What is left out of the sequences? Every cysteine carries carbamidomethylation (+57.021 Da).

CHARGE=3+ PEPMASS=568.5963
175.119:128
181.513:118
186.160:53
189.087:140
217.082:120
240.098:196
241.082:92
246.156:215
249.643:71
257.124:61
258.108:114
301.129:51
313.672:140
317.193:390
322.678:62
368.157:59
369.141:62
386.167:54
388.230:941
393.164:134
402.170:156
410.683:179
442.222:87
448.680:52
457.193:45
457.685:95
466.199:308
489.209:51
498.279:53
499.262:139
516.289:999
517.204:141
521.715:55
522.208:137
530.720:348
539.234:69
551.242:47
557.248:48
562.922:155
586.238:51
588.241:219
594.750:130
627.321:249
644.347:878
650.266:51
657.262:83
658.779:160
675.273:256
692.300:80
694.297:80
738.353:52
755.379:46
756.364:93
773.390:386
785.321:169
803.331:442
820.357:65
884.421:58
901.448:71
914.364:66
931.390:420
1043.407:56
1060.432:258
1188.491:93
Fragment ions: [(175.119, "y1 +R"), (246.156, "y2 +A"), (317.193, "y3 +A"), (388.230, "y4 +A"), (516.289, "y5 +Q"), (644.347, "y6 +Q"), (322.678, "y6 2+"), (773.390, "y7 +E"), (901.448, "y8 +Q"), (217.082, "b2 +DT"), (517.204, "b4 +YH"), (588.241, "b5 +A"), (675.273, "b6 +S"), (803.331, "b7 +Q"), (402.170, "b7 2+"), (931.390, "b8 +Q"), (466.199, "b8 2+"), (1060.432, "b9 +E"), (530.720, "b9 2+"), (1188.491, "b10 +Q"), (594.750, "b10 2+"), (658.779, "b11 2+ +Q"), (694.297, "b12 2+ +A"), (499.262, "y5-NH3"), (627.321, "y6-NH3"), (755.379, "y7-H2O"), (756.364, "y7-NH3"), (884.421, "y8-NH3"), (442.222, "y8-H2O 2+"), (657.262, "b6-H2O"), (785.321, "b7-H2O"), (393.164, "b7-H2O 2+"), (914.364, "b8-NH3"), (457.193, "b8-H2O 2+"), (457.685, "b8-NH3 2+"), (1043.407, "b9-NH3"), (521.715, "b9-H2O 2+"), (522.208, "b9-NH3 2+"), (586.238, "b10-NH3 2+"), (650.266, "b11-NH3 2+"), (189.087, "a2"), (489.209, "a4"), (562.922, "parent-NH3 3+"), (240.098, "QE-H2O internal"), (257.124, "QQ internal"), (258.108, "QE internal"), (301.129, "YH internal"), (368.157, "QQE-H2O internal"), (386.167, "QQE internal")]
Candidates, best first:
1. DTYHASQQEQQAAAR (confidence 99%)
Modifications: none; Molecular formula: C69H106N24O27; Calculated monoisotopic mass: 1702.7659 Da; Precursor error: +0.7 ppm; Matched intensity: 89%; Backbone bonds with an ion: 12 of 14; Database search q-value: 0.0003; Observed mass: 1702.767 Da; Stretches of unproven order: D1-T2, Y3-H4

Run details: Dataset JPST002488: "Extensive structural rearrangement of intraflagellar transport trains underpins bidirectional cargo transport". Sample source (organism): Chlamydomonas reinhardtii. The sample: strain: CC-4422 (dhc1b-3, mt+); genotype: dhc1b-3 temperature-sensitive dynein-2 heavy chain mutant; material: cilia; treatment: 34 °C for 10 hours, in situ DSSO cross-linking; medium: Tris-acetate-phosphate (TAP); extract: DSSO cross-linked peptides, size exclusion chromatography fraction; fraction: SEC B12. Digestion of the proteins employed trypsin. Acquired on Orbitrap Eclipse.